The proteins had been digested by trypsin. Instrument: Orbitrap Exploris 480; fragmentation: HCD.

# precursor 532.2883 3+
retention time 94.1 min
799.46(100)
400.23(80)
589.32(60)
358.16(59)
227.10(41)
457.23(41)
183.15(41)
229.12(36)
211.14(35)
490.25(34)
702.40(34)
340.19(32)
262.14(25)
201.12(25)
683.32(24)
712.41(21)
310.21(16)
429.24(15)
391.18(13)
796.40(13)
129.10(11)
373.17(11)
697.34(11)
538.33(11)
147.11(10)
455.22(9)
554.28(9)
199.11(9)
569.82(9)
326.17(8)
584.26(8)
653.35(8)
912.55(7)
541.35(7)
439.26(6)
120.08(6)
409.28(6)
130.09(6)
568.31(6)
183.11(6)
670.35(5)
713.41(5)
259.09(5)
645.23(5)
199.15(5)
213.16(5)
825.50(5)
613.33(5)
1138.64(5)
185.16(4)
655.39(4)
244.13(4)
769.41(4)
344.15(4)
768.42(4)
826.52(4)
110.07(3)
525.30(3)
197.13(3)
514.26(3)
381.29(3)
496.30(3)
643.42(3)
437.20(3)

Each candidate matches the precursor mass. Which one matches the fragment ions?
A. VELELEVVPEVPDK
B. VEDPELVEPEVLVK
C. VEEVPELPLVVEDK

Select C (VEEVPELPLVVEDK). Matched b and y ions stand at 3 for A, 5 for B and 17 for C.

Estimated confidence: probable, 90%
Peak annotations:
ion	m/z
y1-H2O	129.10
y1-NH3	130.09
y1	147.11
internal LP-CO	183.15
internal LV-CO	185.16
internal VP	197.13
internal PE-CO	199.11
internal VV	199.15
a2	201.12
internal LP	211.14
internal LV	213.16
internal PE	227.10
b2	229.12
y2-H2O	244.13
internal EE	259.09
y2	262.14
internal PLV	310.21
internal EVP	326.17
internal PEL	340.19
b3	358.16
y3-H2O	373.17
y3	391.18
y7 2+	400.23
internal PLVV	409.28
a4	429.24
internal VPEL	439.26
internal EEVP	455.22
b4	457.23
y4	490.25
b5	554.28
y10 2+	569.82
y5	589.32
internal PLVVED	653.35
b6	683.32
y6	702.40
a7	768.42
b7	796.40
y7	799.46
y8	912.55
y10	1138.64